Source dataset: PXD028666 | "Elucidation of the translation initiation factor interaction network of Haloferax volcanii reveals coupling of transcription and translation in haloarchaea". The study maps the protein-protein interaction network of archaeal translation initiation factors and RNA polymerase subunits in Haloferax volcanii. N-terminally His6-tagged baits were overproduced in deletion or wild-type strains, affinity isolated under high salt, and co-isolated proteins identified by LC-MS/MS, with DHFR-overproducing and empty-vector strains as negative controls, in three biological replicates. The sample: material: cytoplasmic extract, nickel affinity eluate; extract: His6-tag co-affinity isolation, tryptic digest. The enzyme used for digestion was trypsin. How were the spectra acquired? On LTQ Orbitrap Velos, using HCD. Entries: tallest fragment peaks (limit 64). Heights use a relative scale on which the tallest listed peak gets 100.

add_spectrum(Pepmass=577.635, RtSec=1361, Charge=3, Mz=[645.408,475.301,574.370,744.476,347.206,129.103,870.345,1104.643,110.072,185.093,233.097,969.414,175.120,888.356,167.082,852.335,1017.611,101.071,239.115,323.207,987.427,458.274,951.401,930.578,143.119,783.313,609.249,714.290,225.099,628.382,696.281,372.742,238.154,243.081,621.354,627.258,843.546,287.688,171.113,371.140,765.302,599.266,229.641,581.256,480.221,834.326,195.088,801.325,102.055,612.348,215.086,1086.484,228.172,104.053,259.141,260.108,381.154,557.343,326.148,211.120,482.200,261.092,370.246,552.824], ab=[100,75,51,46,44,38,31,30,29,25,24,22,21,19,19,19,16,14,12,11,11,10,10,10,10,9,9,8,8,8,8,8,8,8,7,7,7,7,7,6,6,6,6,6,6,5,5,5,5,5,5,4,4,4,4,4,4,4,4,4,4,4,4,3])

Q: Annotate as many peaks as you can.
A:
y1 +R	175.120
y3 +AT	347.206
y4 +K	475.301
y4^2	238.154
y5 +V	574.370
y5^2	287.688
y6 +A	645.408
y6^2	323.207
y7 +V	744.476
y7^2	372.742
y8 +V	843.546
y9 +S	930.578
y10 +S	1017.611
y11 +S	1104.643
y11^2	552.824
y12^2 +H	621.354
b2 +EM	261.092
b5 +QTH	627.258
b6 +S	714.290
b7 +S	801.325
b8 +S	888.356
b9 +V	987.427
b10 +V	1086.484
y2-NH3	259.141
y4-NH3	458.274
y4-NH3^2	229.641
y5-NH3	557.343
y6-NH3	628.382
y12-H2O^2	612.348
b2-H2O	243.081
b3-H2O	371.140
b5-H2O	609.249
b6-H2O	696.281
b7-H2O	783.313
b8-H2O	870.345
b9-H2O	969.414
a1	102.055
a2	233.097
a5	599.266
internal VA-CO	143.119
internal VA	171.113
internal TH-CO	211.120
internal HS	225.099
internal VK	228.172
internal TH	239.115
internal MQ	260.108
internal THS	326.148
internal AVKA	370.246
immonium Q	101.071
immonium M	104.053
immonium H	110.072

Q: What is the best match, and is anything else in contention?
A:
#1 EMQTHSSSVVAVKATR, 0.99

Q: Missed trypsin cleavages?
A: 1, located after K13.